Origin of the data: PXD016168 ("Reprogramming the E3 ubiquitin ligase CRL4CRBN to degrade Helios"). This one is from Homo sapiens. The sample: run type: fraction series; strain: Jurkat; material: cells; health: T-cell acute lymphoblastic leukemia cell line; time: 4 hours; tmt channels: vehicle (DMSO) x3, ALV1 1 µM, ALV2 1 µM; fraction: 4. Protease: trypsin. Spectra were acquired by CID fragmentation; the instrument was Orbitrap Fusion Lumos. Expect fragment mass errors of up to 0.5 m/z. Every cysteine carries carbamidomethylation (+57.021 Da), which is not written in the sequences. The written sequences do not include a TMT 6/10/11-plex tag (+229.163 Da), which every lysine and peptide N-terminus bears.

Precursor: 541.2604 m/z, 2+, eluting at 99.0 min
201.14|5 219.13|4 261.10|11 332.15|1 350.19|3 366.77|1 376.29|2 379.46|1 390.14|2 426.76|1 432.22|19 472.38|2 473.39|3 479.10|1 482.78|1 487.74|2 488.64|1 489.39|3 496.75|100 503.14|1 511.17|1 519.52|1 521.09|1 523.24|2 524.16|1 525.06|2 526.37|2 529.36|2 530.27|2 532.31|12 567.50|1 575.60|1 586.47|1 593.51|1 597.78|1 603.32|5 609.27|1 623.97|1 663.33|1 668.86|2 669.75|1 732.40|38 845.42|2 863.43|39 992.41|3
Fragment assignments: y2-H2O+ = 201.14 | y2+ = 219.13 | y3+ = 350.19 | parent-H2O++ = 532.31 | b3+ = 603.32 | b4+ = 732.40 | b5+ = 863.43 | b6+ = 992.41
Putative IDs: {"LEMEMEA": "99%"}
Modifications: only the fixed ones
Formula: C42[13C]4H77N8[15N]O16S2
Precursor mass error: +2.6 ppm
Cleavages seen: 4 of 6
Protein: Non-POU domain-containing octamer-binding protein (NONO, Q15233)
Residues: 296-302
Neutral mass: 1080.506 Da
Termini: one end was not made by the enzyme
Residues the ladder does not order: L1-M3